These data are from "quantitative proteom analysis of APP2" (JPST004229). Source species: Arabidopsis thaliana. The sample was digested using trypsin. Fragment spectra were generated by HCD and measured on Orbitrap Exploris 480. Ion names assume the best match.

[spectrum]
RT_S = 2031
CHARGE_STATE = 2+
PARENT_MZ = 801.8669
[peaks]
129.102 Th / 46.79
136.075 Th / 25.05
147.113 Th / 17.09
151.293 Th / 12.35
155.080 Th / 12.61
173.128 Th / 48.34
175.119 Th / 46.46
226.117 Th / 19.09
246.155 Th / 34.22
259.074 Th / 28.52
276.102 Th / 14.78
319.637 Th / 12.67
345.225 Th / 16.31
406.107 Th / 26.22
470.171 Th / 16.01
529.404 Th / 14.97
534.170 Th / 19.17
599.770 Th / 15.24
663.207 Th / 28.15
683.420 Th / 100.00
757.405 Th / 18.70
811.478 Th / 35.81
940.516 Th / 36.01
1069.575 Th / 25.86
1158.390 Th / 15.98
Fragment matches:
175.12,y1
246.16,y2
345.23,y3
683.42,y6
811.48,y7
940.52,y8
1069.58,y9
259.07,b2
406.11,b3
534.17,b4
663.21,b5
470.17,b4-CH4SO
226.12,QP internal
276.10,M(+15.99)Q internal
Interpretation: (-17.03)-QM(+15.99)M(+15.99)QEEQPLQVAR
P(correct): 99%
Runners-up: none close
Elemental formula: C65H107N19O24S2; Theoretical neutral mass: 1601.7178 Da; Matched intensity: 65%; Backbone bonds with an ion: 9 of 12; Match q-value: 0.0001; Organism: Arabidopsis thaliana; Order not shown by the fragments: Q1-M2, P8-Q10